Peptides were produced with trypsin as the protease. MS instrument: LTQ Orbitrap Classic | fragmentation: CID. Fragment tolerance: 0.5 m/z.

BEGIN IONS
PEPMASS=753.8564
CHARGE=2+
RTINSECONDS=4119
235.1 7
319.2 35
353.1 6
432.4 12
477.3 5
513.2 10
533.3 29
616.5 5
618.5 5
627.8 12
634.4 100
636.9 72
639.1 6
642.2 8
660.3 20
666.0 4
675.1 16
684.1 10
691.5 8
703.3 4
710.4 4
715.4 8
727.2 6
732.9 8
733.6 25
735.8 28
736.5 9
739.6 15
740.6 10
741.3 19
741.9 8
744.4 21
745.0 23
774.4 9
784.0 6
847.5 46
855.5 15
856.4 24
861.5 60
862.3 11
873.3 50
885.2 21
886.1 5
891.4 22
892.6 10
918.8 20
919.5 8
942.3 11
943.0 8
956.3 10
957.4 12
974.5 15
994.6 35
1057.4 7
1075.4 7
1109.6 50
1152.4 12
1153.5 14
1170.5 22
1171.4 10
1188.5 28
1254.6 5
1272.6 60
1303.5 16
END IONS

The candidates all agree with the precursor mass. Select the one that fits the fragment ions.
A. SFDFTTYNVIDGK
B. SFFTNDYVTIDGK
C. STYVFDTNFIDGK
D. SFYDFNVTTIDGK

Choose D, SFYDFNVTTIDGK.

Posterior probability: 99%
Labelled peaks:
319.2 → y3
432.4 → y4
533.3 → y5
634.4 → y6
733.6 → y7
847.5 → y8
994.6 → y9
1109.6 → y10
1272.6 → y11
636.9 → y11^2+
710.4 → y12^2+
235.1 → b2
513.2 → b4
660.3 → b5
774.4 → b6
873.3 → b7
974.5 → b8
1075.4 → b9
1188.5 → b10
1303.5 → b11
616.5 → y6-H2O
715.4 → y7-H2O
1254.6 → y11-H2O
642.2 → b5-H2O
856.4 → b7-NH3
957.4 → b8-NH3
1057.4 → b9-H2O
745.0 → precursor-H2O^2+